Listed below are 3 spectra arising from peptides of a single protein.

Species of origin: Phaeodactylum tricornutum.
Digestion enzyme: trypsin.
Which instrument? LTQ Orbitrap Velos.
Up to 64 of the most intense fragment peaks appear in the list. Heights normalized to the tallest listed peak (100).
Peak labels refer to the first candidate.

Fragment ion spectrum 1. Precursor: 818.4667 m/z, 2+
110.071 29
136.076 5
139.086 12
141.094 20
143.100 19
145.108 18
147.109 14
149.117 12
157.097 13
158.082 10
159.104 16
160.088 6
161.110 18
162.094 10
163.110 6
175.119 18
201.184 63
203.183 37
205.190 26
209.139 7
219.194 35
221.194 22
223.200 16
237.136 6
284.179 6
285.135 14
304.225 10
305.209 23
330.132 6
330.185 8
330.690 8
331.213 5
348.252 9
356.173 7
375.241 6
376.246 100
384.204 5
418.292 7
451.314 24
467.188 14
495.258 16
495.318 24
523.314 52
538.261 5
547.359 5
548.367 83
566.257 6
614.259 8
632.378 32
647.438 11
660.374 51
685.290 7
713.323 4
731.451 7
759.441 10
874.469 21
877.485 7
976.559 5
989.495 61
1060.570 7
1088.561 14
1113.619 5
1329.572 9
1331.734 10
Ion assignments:
m/z 451.314: y1 +K[iTRAQ8plex]
m/z 548.367: y2 +P
m/z 647.438: y3 +V
m/z 877.485: y5 +DD
m/z 976.559: y6 +V
m/z 1113.619: y7 +H
m/z 376.246: b1 +[iTRAQ8plex]-A
m/z 523.314: b2 +F
m/z 660.374: b3 +H
m/z 759.441: b4 +V
m/z 874.469: b5 +D
m/z 989.495: b6 +D
m/z 495.258: b6++
m/z 1088.561: b7 +V
m/z 348.252: a1
m/z 495.318: a2
m/z 632.378: a3
m/z 731.451: a4
m/z 1060.570: a7
m/z 285.135: internal FH
m/z 384.204: internal FHV
m/z 467.188: internal HVDD
m/z 110.071: immonium H
m/z 305.209: intact tag
Sequences that fit:
1. [iTRAQ8plex]-AFHVDDVPK[iTRAQ8plex]	firm

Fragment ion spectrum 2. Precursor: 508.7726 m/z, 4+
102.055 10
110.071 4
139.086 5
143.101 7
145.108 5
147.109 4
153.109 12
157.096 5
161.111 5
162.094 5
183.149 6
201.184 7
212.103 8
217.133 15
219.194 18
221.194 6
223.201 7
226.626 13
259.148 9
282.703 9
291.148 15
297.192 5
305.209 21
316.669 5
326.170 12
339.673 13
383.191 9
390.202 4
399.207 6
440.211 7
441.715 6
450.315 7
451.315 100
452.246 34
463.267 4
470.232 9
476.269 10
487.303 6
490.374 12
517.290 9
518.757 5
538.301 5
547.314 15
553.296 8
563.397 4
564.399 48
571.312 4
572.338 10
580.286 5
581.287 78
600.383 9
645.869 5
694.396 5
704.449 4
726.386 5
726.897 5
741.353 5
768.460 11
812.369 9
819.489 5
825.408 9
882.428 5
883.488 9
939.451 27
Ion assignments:
m/z 451.315: y1 +K[iTRAQ8plex]
m/z 564.399: y2 +L
m/z 282.703: y2++
m/z 768.460: y4 +GM[Oxidation]
m/z 883.488: y5 +D
m/z 547.314: y7++ +PL
m/z 452.246: b1 +[iTRAQ8plex]-M[Oxidation]
m/z 581.287: b2 +E
m/z 825.408: b4 +PF
m/z 882.428: b5 +G
m/z 939.451: b6 +G
m/z 819.489: y5-CH4SO
m/z 517.290: b2-CH4SO
m/z 553.296: a2
m/z 212.103: internal GGP
m/z 326.170: internal PLD
m/z 383.191: internal GPLD
m/z 102.055: immonium E
m/z 305.209: intact tag
Sequences that fit:
1. [iTRAQ8plex]-M[Oxidation]EPFGGPLDGM[Oxidation]LK[iTRAQ8plex]	firm

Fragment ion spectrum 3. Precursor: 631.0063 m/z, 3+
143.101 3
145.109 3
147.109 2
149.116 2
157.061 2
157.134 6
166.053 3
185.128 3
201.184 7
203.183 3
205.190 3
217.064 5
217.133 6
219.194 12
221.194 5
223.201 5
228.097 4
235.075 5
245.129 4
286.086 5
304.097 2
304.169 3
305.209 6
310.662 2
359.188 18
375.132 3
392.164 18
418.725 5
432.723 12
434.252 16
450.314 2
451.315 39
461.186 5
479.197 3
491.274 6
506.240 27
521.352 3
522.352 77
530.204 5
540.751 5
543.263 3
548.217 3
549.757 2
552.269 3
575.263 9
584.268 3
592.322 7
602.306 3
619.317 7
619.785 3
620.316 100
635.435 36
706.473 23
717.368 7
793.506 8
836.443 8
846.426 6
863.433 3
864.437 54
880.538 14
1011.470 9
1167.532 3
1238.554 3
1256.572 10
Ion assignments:
m/z 451.315: y1 +K[iTRAQ8plex]
m/z 522.352: y2 +A
m/z 635.435: y3 +I
m/z 706.473: y4 +A
m/z 793.506: y5 +S
m/z 880.538: y6 +S
m/z 434.252: b1 +[iTRAQ8plex]-E
m/z 491.274: b2 +G
m/z 620.316: b3 +E
m/z 717.368: b4 +P
m/z 864.437: b5 +F
m/z 1011.470: b6 +M[Oxidation]
m/z 1256.572: b9 +SSA
m/z 602.306: b3-H2O
m/z 846.426: b5-H2O
m/z 1167.532: b8-H2O
m/z 1238.554: b9-H2O
m/z 592.322: a3
m/z 836.443: a5
m/z 157.134: internal AI-CO
m/z 185.128: internal AI
m/z 217.064: internal M[Oxidation]S-H2O
m/z 217.133: internal PF-CO
m/z 235.075: internal M[Oxidation]S
m/z 245.129: internal PF
m/z 359.188: internal SSAI
m/z 392.164: internal PFM[Oxidation]
m/z 479.197: internal PFM[Oxidation]S
m/z 305.209: intact tag
Sequences that fit:
1. [iTRAQ8plex]-EGEPFM[Oxidation]SSAIAK[iTRAQ8plex]	firm

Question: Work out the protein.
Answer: Uncharacterized protein (PHATRDRAFT_54686, B7G2A6).

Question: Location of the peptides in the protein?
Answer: MEPFGGPLDGMLK (264-276), AFHVDDVPK (403-411), EGEPFMSSAIAK (739-750).

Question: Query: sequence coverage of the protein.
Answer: 34 of 1226 amino acid residues (3%).